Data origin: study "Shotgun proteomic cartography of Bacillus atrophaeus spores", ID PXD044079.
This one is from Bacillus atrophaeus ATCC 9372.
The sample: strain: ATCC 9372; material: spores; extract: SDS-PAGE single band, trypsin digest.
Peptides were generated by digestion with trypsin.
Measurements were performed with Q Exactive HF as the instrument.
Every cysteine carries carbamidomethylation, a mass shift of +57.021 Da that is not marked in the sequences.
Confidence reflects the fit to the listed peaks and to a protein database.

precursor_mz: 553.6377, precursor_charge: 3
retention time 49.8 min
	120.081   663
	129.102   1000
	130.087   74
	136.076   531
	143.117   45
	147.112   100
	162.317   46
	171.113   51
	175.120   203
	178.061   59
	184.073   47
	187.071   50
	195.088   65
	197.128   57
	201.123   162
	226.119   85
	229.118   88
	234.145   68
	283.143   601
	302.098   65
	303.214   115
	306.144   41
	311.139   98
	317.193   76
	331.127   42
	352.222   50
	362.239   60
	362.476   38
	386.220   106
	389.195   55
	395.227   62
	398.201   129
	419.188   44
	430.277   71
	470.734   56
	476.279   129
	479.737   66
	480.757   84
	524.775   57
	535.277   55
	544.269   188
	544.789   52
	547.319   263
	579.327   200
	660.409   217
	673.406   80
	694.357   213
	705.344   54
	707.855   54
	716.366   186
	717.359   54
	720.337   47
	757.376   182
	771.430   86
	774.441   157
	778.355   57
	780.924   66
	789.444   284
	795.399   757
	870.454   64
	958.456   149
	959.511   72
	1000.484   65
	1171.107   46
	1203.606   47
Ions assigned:
- y1, 147.112
- y2, 234.145
- y3, 362.239
- y4, 476.279
- y5, 547.319
- y6, 660.409
- y7, 789.444
- y7(2+), 395.227
- y11, 1203.606
- y13(2+), 716.366
- b7, 757.376
- b8, 870.454
- y1-H2O, 129.102
- y1-NH3, 130.087
- y7-H2O, 771.430
- y7-H2O(2+), 386.220
- y13-NH3(2+), 707.855
- internal-DEG, 302.098
Best match: VKDIDEGIELANKSK
Probability: 99%
Elemental formula: C71H123N19O26 | Theoretical neutral mass: 1657.8887 Da | Matched intensity: 33% | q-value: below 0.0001 | From protein: Malonate-semialdehyde dehydrogenase (iolA, A0ABN3Z6U2) | Taxon: Bacillus atrophaeus | Neutral mass: 1657.891 Da